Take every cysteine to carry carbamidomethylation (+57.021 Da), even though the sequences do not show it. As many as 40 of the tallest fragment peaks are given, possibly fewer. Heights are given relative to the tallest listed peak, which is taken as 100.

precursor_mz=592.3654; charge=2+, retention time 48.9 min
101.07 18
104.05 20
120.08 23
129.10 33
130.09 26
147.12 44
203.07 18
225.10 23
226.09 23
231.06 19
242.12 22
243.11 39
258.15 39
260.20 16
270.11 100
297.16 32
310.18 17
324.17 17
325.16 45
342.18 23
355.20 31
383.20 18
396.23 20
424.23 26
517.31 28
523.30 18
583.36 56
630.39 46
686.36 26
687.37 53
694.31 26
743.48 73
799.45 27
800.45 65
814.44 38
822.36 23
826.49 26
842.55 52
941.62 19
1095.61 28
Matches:
  QNVVLLEQIK 99%
Modifications: none
Chemical formula: C53H94N14O16
Error: +16.1 ppm
Intensity explained: 47%
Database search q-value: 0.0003
Annotation: a1 (101.07), y1-H2O (129.10), y1-NH3 (130.09), y1 (147.12), b2-H2O (225.10), b2-NH3 (226.09), b2 (243.11), y2 (260.20), b3-H2O (324.17), b3-NH3 (325.16), b3 (342.18), b4-NH3 (424.23), y4 (517.31), precursor-H2O++ (583.36), y5 (630.39), y6 (743.48), y7 (842.55), y8 (941.62)

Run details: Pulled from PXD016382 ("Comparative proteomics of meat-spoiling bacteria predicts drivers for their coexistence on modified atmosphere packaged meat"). Experimental condition: material: bacterial cells; medium: meat simulation medium; time: exponential growth phase. The protein sample was treated with trypsin for digestion. MS instrument: Q Exactive HF-X | fragmentation: HCD.